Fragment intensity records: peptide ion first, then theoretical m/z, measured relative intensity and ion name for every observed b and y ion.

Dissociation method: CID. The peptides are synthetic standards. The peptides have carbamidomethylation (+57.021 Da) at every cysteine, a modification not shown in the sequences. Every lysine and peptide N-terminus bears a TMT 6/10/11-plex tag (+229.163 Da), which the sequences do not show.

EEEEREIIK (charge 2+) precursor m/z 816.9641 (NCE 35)
- 359.213 (20) <b1>
- 376.276 (78) <y1>
- 444.297 (38) <y5(2+)>
- 451.724 (2) <b5(2+)>
- 488.255 (33) <b2>
- 489.360 (40) <y2>
- 508.819 (51) <y6(2+)>
- 516.246 (8) <b6(2+)>
- 572.788 (54) <b7(2+)>
- 602.444 (51) <y3>
- 617.298 (54) <b3>
- 629.330 (54) <b8(2+)>
- 637.861 (100) <y8(2+)>
- 731.486 (48) <y4>
- 746.341 (72) <b4>
- 887.588 (76) <y5>
- 902.442 (19) <b5>
- 1016.630 (62) <y6>
- 1031.484 (33) <b6>
- 1144.568 (26) <b7>
- 1145.673 (37) <y7>
- 1257.652 (70) <b8>
- 1274.715 (22) <y8>

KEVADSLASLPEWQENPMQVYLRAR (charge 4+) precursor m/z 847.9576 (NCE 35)
- 258.174 (1) <y4(2+)>
- 358.739 (11) <b2(2+)>
- 402.257 (2) <y3>
- 408.273 (7) <b3(2+)>
- 416.561 (3) <y10(3+)>
- 443.792 (9) <b4(2+)>
- 453.269 (1) <y7(2+)>
- 459.575 (3) <y11(3+)>
- 501.305 (72) <b5(2+)>
- 502.261 (5) <y12(3+)>
- 515.341 (2) <y4>
- 518.790 (1) <y8(2+)>
- 544.821 (32) <b6(2+)>
- 564.288 (4) <y13(3+)>
- 567.316 (8) <y9(2+)>
- 587.428 (15) <b1>
- 601.363 (21) <b7(2+)>
- 607.302 (3) <y14(3+)>
- 624.338 (27) <y10(2+)>
- 636.882 (45) <b8(2+)>
- 639.653 (9) <y15(3+)>
- 677.347 (6) <y16(3+)>
- 678.405 (6) <y5>
- 680.398 (38) <b9(2+)>
- 688.859 (6) <y11(2+)>
- 706.358 (6) <y17(3+)>
- 716.471 (7) <b2>
- 730.037 (5) <y18(3+)>
- 736.940 (20) <b10(2+)>
- 752.888 (13) <y12(2+)>
- 767.732 (5) <y19(3+)>
- 777.473 (13) <y6>
- 785.466 (8) <b11(2+)>
- 796.742 (4) <y20(3+)>
- 815.539 (34) <b3>
- 835.085 (6) <y21(3+)>
- 858.764 (4) <y22(3+)>
- 886.576 (6) <b4>
- 891.787 (4) <y23(3+)>
- 905.532 (2) <y7>
- 910.449 (9) <y14(2+)>
- 934.801 (1) <y24(3+)>
- 943.027 (2) <b13(2+)>
- 958.975 (100) <y15(2+)>
- 1001.603 (6) <b5>
- 1007.057 (5) <b14(2+)>
- 1015.517 (15) <y16(2+)>
- 1036.572 (5) <y8>
- 1048.558 (3) <b23(3+)>
- 1059.033 (36) <y17(2+)>
- 1071.578 (16) <b15(2+)>
- 1072.237 (14) <b24(3+)>
- 1088.635 (7) <b6>
- 1094.552 (35) <y18(2+)>
- 1128.599 (6) <b16(2+)>
- 1133.625 (6) <y9>
- 1151.094 (12) <y19(2+)>
- 1177.126 (1) <b17(2+)>
- 1194.610 (57) <y20(2+)>
- 1201.719 (2) <b7>
- 1242.646 (4) <b18(2+)>
- 1247.668 (3) <y10>
- 1252.124 (9) <y21(2+)>
- 1272.756 (4) <b8>
- 1287.642 (11) <y22(2+)>
- 1337.176 (4) <y23(2+)>
- 1356.209 (1) <b20(2+)>
- 1359.788 (4) <b9>
- 1401.698 (2) <y24(2+)>
- 1472.872 (4) <b10>

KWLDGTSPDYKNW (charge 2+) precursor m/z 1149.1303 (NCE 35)
- 587.428 (13) <b1>
- 676.398 (5) <y3>
- 729.903 (2) <b9(2+)>
- 773.507 (7) <b2>
- 839.461 (41) <y4>
- 886.591 (8) <b3>
- 954.488 (2) <y5>
- 990.064 (15) <b11(2+)>
- 1001.618 (100) <b4>
- 1047.085 (15) <b12(2+)>
- 1051.541 (14) <y6>
- 1058.640 (2) <b5>
- 1138.573 (1) <y7>
- 1159.688 (3) <b6>
- 1239.621 (2) <y8>
- 1246.720 (6) <b7>
- 1296.642 (65) <y9>
- 1411.669 (6) <y10>
- 1458.799 (30) <b9>
- 1524.753 (4) <y11>
- 1621.863 (2) <b10>
- 1710.833 (6) <y12>

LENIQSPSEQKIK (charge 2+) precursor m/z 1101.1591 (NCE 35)
- 376.276 (35) <y1>
- 472.297 (12) <b2>
- 489.360 (6) <y2>
- 586.340 (41) <b3>
- 644.405 (11) <y7(2+)>
- 687.922 (12) <y8(2+)>
- 699.424 (27) <b4>
- 751.951 (8) <y9(2+)>
- 827.482 (71) <b5>
- 846.618 (20) <y3>
- 856.983 (30) <b11(2+)>
- 865.514 (20) <y11(2+)>
- 913.525 (20) <b12(2+)>
- 914.514 (50) <b6>
- 930.036 (17) <y12(2+)>
- 974.676 (30) <y4>
- 1011.567 (5) <b7>
- 1190.751 (3) <y6>
- 1227.642 (14) <b9>
- 1287.804 (100) <y7>
- 1355.700 (5) <b10>
- 1374.836 (56) <y8>
- 1502.894 (18) <y9>
- 1615.978 (6) <y10>
- 1712.958 (11) <b11>
- 1730.021 (5) <y11>
- 1826.042 (26) <b12>
- 1859.064 (11) <y12>

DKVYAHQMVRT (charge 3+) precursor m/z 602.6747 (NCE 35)
- 276.167 (2) <y2>
- 345.197 (38) <b1>
- 351.731 (28) <b2(2+)>
- 375.235 (4) <y3>
- 386.200 (13) <y6(2+)>
- 401.265 (38) <b3(2+)>
- 421.719 (2) <y7(2+)>
- 482.797 (60) <b4(2+)>
- 503.250 (4) <y8(2+)>
- 506.276 (21) <y4>
- 518.316 (77) <b5(2+)>
- 552.785 (9) <y9(2+)>
- 586.845 (100) <b6(2+)>
- 634.334 (36) <y5>
- 650.874 (47) <b7(2+)>
- 702.455 (9) <b2>
- 716.395 (30) <b8(2+)>
- 731.414 (77) <y10(2+)>
- 765.929 (34) <b9(2+)>
- 771.393 (40) <y6>
- 801.523 (9) <b3>
- 842.430 (30) <y7>
- 843.979 (15) <b10(2+)>
- 964.587 (4) <b4>
- 1005.493 (23) <y8>
- 1035.624 (9) <b5>
- 1104.562 (6) <y9>

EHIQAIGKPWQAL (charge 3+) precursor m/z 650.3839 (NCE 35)
- 331.198 (1) <y3>
- 369.211 (13) <b4(2+)>
- 404.729 (18) <b5(2+)>
- 461.271 (7) <b6(2+)>
- 489.782 (3) <b7(2+)>
- 496.272 (4) <b2>
- 514.808 (1) <y7(2+)>
- 571.350 (2) <y8(2+)>
- 606.869 (38) <y9(2+)>
- 609.356 (5) <b3>
- 614.330 (27) <y5>
- 668.411 (100) <b8(2+)>
- 670.898 (2) <y10(2+)>
- 716.937 (1) <b9(2+)>
- 727.440 (2) <y11(2+)>
- 737.414 (2) <b4>
- 808.451 (3) <b5>
- 809.977 (7) <b10(2+)>
- 874.006 (2) <b11(2+)>
- 921.536 (3) <b6>
- 971.588 (1) <y6>
- 1028.609 (11) <y7>
- 1141.693 (1) <y8>
- 1212.730 (1) <y9>

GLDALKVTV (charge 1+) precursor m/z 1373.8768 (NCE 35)
- 515.303 (16) <b3>
- 586.340 (6) <b4>
- 675.460 (9) <y4>
- 699.424 (11) <b5>
- 788.544 (4) <y5>
- 859.581 (33) <y6>
- 974.608 (5) <y7>
- 1056.682 (100) <b6>
- 1087.692 (3) <y8>
- 1155.750 (90) <b7>
- 1256.798 (27) <b8>

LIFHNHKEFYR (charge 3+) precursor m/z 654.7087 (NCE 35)
- 338.182 (4) <y2>
- 343.254 (30) <b1>
- 370.736 (4) <b4(2+)>
- 427.758 (15) <b5(2+)>
- 456.338 (27) <b2>
- 485.251 (43) <y3>
- 486.279 (18) <y5(2+)>
- 496.287 (5) <b6(2+)>
- 554.809 (34) <y6(2+)>
- 603.407 (54) <b3>
- 611.830 (38) <y7(2+)>
- 614.293 (9) <y4>
- 674.916 (16) <b7(2+)>
- 680.360 (26) <y8(2+)>
- 739.438 (47) <b8(2+)>
- 740.466 (49) <b4>
- 753.894 (45) <y9(2+)>
- 810.436 (38) <y10(2+)>
- 812.972 (24) <b9(2+)>
- 854.509 (15) <b5>
- 894.503 (100) <b10(2+)>
- 971.551 (8) <y5>
- 991.568 (4) <b6>
- 1108.610 (5) <y6>
- 1222.653 (5) <y7>
- 1359.712 (1) <y8>

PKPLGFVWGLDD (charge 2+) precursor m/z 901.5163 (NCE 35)
- 549.857 (19) <b6(2+)>
- 599.392 (47) <b7(2+)>
- 605.257 (6) <y5>
- 684.481 (15) <b2>
- 692.431 (19) <b8(2+)>
- 704.325 (1) <y6>
- 720.942 (75) <b9(2+)>
- 777.484 (35) <b10(2+)>
- 834.997 (100) <b11(2+)>
- 951.639 (3) <b5>
- 1098.708 (11) <b6>
- 1118.552 (6) <y10>
- 1197.776 (24) <b7>
- 1383.855 (2) <b8>
- 1440.877 (1) <b9>

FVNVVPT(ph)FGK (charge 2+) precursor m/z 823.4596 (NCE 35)
- 376.276 (21) <y1>
- 377.239 (12) <b1>
- 433.297 (7) <y2>
- 476.307 (9) <b2>
- 580.366 (31) <y3>
- 590.350 (10) <b3>
- 689.418 (29) <b4>
- 761.380 (26) <y4>
- 788.487 (100) <b5>
- 858.432 (24) <y5>
- 885.540 (2) <b6>
- 957.501 (6) <y6>
- 1056.569 (3) <y7>
- 1170.612 (4) <y8>
- 1269.681 (12) <y9>
- 1270.643 (9) <b9>